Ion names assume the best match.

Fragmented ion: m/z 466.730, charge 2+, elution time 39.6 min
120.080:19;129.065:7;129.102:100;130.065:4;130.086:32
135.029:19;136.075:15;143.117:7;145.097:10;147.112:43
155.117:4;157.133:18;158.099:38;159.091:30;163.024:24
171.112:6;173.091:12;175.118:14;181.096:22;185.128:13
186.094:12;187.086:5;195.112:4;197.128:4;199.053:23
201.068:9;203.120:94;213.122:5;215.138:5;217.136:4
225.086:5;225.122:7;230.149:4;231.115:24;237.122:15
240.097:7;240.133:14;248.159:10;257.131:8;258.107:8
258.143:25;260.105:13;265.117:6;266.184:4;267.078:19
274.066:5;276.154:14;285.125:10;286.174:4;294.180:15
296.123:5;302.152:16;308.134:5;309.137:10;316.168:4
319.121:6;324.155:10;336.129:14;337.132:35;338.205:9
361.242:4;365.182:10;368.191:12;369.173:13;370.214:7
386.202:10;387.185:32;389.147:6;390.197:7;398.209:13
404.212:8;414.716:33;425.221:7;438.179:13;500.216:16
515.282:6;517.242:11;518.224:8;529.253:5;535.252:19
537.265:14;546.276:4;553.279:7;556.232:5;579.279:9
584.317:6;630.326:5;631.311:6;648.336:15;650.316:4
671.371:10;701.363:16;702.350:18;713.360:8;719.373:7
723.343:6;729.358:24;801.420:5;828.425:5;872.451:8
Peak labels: no ion series assigned
Rank 1: no confident match
Measured neutral mass: 931.445 Da

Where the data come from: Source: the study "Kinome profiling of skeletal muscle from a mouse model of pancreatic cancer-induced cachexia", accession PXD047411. This sample is of Mus musculus origin. The sample: strain: C57BL/6J; material: quadriceps muscle; extract: multiplexed kinase inhibitor bead enrichment. The digestion used trypsin. The spectra come from Q Exactive HF, and fragmentation was by HCD.